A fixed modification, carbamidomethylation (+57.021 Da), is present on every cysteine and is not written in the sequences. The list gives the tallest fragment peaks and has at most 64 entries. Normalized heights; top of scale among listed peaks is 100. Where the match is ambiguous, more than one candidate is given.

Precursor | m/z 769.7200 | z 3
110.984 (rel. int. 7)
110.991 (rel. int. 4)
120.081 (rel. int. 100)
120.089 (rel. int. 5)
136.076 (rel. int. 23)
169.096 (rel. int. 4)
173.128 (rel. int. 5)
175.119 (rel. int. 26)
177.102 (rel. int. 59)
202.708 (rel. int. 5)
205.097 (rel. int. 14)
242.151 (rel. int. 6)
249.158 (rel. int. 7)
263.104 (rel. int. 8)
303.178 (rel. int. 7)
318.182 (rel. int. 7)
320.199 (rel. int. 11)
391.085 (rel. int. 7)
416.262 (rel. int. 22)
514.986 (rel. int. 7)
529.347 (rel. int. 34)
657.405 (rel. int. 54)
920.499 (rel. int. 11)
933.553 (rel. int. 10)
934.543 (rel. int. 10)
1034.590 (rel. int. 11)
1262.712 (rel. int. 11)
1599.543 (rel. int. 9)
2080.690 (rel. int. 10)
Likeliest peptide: GFFDPNTHEN(+0.98)LTYLQLLQR (75%) or GFFDPNTHENLTYLQLLQR as its M+1 isotope (15%) or GFFDPN(+0.98)THENLTYLQLLQR (5%)
Protein's organism: Homo sapiens; Measured neutral mass: 2306.138 Da
Annotation, assuming the first: 120.08 = immonium F, 177.10 = a2, 657.41 = y5, 529.35 = y4, 175.12 = y1, 136.08 = immonium Y, 416.26 = y3, 205.10 = b2, 1034.59 = y8, 1262.71 = y10, 933.55 = y7, 263.10 = int. FD, 303.18 = y2, 242.15 = int. LQ

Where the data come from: The sample comes from Homo sapiens. enzyme=trypsin. Tandem mass spectra were obtained by HCD.